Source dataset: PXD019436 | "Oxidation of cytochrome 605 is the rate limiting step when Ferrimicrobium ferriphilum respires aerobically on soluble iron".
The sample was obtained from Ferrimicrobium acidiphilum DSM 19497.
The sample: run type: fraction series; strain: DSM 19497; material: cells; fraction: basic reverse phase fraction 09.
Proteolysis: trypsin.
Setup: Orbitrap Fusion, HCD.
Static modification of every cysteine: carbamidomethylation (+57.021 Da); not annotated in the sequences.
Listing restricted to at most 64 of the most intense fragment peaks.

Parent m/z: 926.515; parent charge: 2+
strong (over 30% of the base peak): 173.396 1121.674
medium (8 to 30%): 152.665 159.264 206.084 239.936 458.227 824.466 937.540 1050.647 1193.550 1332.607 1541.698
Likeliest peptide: STGTAEAIALLFFLAAAGK
Match probability: 60%
Not ruled out: none found
Marked peaks: y8 824.47, y9 937.54, y10 1050.65, y11 1121.67